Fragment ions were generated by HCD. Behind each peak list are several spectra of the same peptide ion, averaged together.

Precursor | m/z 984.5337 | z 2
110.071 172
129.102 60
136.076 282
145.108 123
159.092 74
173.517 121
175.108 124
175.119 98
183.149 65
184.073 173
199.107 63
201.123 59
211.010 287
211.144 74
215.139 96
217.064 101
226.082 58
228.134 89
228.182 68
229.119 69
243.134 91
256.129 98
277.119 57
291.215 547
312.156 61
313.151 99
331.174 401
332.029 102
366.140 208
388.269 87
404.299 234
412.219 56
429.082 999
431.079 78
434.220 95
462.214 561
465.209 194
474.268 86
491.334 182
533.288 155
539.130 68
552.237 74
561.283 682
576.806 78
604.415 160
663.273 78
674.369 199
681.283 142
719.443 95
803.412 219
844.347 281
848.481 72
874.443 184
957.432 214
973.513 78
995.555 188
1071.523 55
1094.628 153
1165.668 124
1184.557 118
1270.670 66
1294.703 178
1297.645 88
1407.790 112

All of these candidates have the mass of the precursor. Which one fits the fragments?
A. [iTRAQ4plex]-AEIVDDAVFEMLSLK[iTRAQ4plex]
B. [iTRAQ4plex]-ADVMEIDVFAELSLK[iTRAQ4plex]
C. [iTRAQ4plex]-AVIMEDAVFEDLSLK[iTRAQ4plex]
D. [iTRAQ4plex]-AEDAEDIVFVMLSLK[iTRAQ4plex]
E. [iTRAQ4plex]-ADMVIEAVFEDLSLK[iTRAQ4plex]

E
The b and y ions that match come to 4 for A, 9 for B, 12 for C, 4 for D and 18 for E.

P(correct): 0.99
Fragment assignments: 291.215 y1 | 404.299 y2 | 491.334 y3 | 604.415 y4 | 719.443 y5 | 848.481 y6 | 995.555 y7 | 1094.628 y8 | 1165.668 y9 | 1294.703 y10 | 1407.790 y11 | 331.174 b2 | 462.214 b3 | 561.283 b4 | 674.369 b5 | 803.412 b6 | 874.443 b7 | 973.513 b8 | 434.220 a3 | 533.288 a4 | 201.123 int LS | 215.139 int IE-CO | 229.119 int DL | 243.134 int IE | 277.119 int FE | 145.108 cleaved tag